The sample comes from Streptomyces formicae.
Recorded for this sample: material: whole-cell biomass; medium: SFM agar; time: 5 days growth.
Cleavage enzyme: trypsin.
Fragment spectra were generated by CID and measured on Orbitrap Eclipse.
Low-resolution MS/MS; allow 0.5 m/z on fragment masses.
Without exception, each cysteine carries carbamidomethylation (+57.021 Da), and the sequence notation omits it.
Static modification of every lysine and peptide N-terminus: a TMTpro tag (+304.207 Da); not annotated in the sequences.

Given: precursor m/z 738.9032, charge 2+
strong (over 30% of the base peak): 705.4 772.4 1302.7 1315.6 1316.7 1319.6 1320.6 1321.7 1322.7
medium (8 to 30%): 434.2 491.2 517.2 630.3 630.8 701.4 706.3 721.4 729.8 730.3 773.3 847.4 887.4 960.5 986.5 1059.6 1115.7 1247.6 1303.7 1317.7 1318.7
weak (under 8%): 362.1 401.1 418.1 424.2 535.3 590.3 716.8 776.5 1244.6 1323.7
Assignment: GEVDAAIVGADR
Conf.: 0.99
Molecular formula: C56[13C]7H106N16[15N]2O22
Explained intensity: 52%
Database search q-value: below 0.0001
Source protein: Methylthioribose-1-phosphate isomerase (mtnA, A0A291Q4R3)
What each peak is: y8 772.4 | b4 705.4 | b11 1302.7 | b8 1059.6 | parent-H2O 2+ 729.8 | b7 960.5 | b6 847.4 | y10 986.5 | b2 491.2 | y8 M+1 773.3 | b11 M+1 1303.7 | y9 887.4 | y11 1115.7 | y5 517.2 | y6 630.3 | b4 M+1 706.3 | y7 701.4 | b5 776.5 | b3 590.3 | y4 418.1 | y4-NH3 401.1 | b1 362.1